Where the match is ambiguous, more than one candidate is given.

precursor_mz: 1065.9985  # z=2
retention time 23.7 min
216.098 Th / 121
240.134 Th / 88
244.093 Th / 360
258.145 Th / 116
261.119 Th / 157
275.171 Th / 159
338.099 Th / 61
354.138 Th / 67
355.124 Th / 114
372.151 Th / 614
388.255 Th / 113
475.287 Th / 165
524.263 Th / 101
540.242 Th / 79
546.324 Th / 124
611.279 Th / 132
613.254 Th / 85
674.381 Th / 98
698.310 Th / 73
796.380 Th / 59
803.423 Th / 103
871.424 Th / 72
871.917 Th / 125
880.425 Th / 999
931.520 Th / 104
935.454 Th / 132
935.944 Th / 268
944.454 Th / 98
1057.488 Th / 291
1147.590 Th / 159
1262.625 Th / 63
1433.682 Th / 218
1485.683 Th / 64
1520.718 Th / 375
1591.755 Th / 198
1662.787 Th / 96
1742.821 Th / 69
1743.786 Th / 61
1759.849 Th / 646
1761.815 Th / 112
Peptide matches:
1) NEQPAASGNDSEKEQASLQK [very high]
Theoretical neutral mass: 2129.9825 Da
Precursor error: -0.0 ppm
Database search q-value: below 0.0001
From protein: Aurora kinase A (Aurka, P97477)
Organism: Mus musculus
Precursor neutral mass: 2129.982 Da
Stretches of unproven order: N1-E2, G8-N9, S11-E12, Q19-K20
What each peak is: y17^2 at 880.425, y17 at 1759.849, b3 at 372.151, y14 at 1520.718, b2 at 244.093, prec-NH3^2 at 1057.488, y18-NH3^2 at 935.944, y13 at 1433.682, y15 at 1591.755, y4 at 475.287, y2 at 275.171, y10 at 1147.590, b6 at 611.279, y18-H2O^2 at 935.454, y17-NH3^2 at 871.917, y5 at 546.324, a2 at 216.098, y2-NH3 at 258.145, b3-NH3 at 355.124, y3 at 388.255, y8 at 931.520, y7 at 803.423, y6 at 674.381, y18^2 at 944.454, y16 at 1662.787, int(PAA) at 240.134, b5 at 540.242, b7 at 698.310, y17-H2O^2 at 871.424, y17-NH3 at 1742.821, b3-H2O at 354.138, y11 at 1262.625, y15^2 at 796.380

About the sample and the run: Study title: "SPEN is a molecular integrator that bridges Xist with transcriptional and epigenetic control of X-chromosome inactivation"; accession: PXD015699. The sample material stems from Mus musculus. The sample: material: nuclear extract; extract: GFP-trap immunoprecipitate. Digestion was done with trypsin. The spectra come from Q Exactive HF-X, and fragmentation was by HCD.